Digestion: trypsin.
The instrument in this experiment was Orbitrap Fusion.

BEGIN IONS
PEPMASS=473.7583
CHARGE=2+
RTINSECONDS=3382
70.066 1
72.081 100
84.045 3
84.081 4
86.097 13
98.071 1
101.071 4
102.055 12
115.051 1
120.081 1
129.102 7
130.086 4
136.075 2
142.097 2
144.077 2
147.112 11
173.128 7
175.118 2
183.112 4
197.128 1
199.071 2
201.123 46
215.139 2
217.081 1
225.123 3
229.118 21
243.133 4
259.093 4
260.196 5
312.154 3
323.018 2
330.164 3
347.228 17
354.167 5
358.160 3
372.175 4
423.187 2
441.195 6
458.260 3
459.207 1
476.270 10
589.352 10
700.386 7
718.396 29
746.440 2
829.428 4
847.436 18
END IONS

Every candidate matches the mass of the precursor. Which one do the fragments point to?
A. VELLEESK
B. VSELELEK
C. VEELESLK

The answer is C. Ion types: b and y; matched: 4 for A, 2 for B and 9 for C.

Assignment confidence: 99%
Peaks accounted for:
147.112: y1
260.196: y2
347.228: y3
476.270: y4
589.352: y5
718.396: y6
847.436: y7
229.118: b2
358.160: b3
129.102: y1-H2O
130.086: y1-NH3
458.260: y4-H2O
700.386: y6-H2O
829.428: y7-H2O
201.123: a2
330.164: a3
199.071: internal ES-H2O
215.139: internal EL-CO
217.081: internal ES
225.123: internal EL-H2O
243.133: internal EL
259.093: internal EE
354.167: internal EEL-H2O
372.175: internal EEL
459.207: internal ELES
72.081: imm(V)
84.045: imm(E-H2O)
84.081: imm(K-NH3)
86.097: imm(L/I)
102.055: imm(E)